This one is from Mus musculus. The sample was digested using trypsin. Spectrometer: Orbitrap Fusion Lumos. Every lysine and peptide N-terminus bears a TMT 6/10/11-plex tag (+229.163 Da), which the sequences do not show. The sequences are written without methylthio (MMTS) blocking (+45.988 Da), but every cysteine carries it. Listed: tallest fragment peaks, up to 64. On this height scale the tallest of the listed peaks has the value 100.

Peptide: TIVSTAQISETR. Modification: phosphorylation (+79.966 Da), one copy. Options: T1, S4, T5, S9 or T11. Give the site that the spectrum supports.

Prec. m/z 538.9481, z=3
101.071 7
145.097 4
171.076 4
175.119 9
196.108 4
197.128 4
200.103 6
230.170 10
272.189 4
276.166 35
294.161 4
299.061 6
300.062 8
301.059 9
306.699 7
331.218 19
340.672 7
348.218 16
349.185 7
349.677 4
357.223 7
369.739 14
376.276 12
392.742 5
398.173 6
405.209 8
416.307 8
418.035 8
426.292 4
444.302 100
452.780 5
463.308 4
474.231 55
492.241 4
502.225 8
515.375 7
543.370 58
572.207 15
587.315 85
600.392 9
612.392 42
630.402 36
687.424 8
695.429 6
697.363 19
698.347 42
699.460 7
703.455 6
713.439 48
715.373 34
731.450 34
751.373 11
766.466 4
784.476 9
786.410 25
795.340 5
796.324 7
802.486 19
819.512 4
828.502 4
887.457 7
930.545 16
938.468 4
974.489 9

With the modification on S9 there is a fit to y2 at 276.166 and y3 at 405.209; with it on T11 there is not. Ion evidence (b5 at 731.450, b6 at 802.486 and b7 at 930.545) fits S9, not T5. S9 accounts for b4 at 630.402, b5 at 731.450 and b6 at 802.486, which S4 cannot do. It sits on S9: TIVSTAQIS(ph)ETR.

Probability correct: 0.99
Assigned peaks:
444.302 → b2
587.315 → y5-98
543.370 → b3
474.231 → y4-98
713.439 → b5-18
612.392 → b4-18
630.402 → b4
276.166 → y2
715.373 → y6-98
731.450 → b5
786.410 → y7-98
802.486 → b6
331.218 → b1
930.545 → b7
572.207 → y4
230.170 → tag ion
784.476 → b6-18
175.119 → y1
974.489 → y9-98
405.209 → y3
416.307 → a2
796.324 → y6-17
515.375 → a3
887.457 → y8-98
101.071 → Imm-Q
703.455 → a5
200.103 → AQ internal
398.173 → y6-18^2
795.340 → y6-18
294.161 → y5-98^2
426.292 → b2-18